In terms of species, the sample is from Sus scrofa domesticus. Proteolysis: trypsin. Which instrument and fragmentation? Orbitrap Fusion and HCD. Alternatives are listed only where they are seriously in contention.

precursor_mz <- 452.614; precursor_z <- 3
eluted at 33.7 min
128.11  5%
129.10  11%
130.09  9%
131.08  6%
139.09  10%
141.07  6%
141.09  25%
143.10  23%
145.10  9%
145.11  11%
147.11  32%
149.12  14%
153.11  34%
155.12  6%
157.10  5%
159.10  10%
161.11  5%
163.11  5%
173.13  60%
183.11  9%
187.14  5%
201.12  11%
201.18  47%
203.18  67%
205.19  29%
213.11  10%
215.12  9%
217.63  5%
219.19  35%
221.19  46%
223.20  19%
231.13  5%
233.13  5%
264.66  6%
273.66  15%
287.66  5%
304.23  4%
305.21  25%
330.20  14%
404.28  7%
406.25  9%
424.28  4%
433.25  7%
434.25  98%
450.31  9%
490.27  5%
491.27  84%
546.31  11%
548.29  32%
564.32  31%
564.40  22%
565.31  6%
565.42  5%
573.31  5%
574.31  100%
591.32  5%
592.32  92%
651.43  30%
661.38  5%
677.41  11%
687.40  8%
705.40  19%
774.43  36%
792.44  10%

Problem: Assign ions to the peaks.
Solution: y2 = 564.40, y3 = 651.43, b1 = 434.25, b2 = 491.27, b3 = 592.32, b4 = 705.40, b5 = 792.44, y5-H2O++ = 424.28, b3-H2O = 574.31, b4-H2O = 687.40, b5-H2O = 774.43, a1 = 406.25, a3 = 564.32, a4 = 677.41, internal-LS-CO = 173.13, internal-LS-H2O = 183.11, internal-LS = 201.12

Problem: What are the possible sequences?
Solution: [iTRAQ8plex]-EGTLSIK[iTRAQ8plex], highly likely

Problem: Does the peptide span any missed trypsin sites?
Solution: Missed cleavages: none.

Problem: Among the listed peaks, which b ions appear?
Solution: b1, b2, b3, b4 and b5.

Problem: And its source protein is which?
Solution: Titin (A0A480SN35), residues 14840 to 14846 (shared; other genes: 19).

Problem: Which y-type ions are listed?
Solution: y2 and y3.